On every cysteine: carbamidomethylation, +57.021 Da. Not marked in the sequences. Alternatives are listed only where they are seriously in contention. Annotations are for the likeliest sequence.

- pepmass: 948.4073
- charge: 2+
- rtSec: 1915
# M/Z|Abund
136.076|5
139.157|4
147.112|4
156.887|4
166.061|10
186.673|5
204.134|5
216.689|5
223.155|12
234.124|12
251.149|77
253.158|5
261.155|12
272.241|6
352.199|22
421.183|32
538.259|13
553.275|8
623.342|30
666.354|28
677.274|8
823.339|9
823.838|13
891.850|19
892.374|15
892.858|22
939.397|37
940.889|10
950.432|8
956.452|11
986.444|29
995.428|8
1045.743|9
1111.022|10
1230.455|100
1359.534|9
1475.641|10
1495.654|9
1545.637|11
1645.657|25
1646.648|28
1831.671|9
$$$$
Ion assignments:
y1	147.11
y2	204.13
y3	261.16
y4	421.18
y10	1230.46
y14	1645.66
y14²⁺	823.34
b2	251.15
b3	352.20
b5	538.26
b6	666.35
a2	223.16
prec-H2O²⁺	939.40
immonium Y	136.08
y14²⁺ 13C	823.84
y14 13C	1646.65
Candidate peptides: {"IHTGEKPYECMECGGK": "99%"}
Mods: only the fixed ones | Chemical formula: C78H122N22O27S3 | Calculated monoisotopic mass: 1894.8012 Da | Mass error: -0.6 ppm | Intensity explained: 60% | Organism: Homo sapiens | Measured neutral mass: 1894.800 Da

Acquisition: The sample was sourced from Homo sapiens. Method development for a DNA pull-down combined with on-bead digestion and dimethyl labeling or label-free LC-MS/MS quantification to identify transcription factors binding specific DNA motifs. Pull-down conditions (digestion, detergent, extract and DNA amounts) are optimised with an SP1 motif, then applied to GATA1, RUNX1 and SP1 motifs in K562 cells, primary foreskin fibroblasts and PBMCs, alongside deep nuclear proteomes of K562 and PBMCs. Sample conditions: strain: K562; treatment: none (nuclear proteome); extract: nuclear extract, FASP digest; method: label-free, SAX fractionation; fraction: SAX pH 8. For digestion, trypsin was used. Method used for fragmentation: HCD.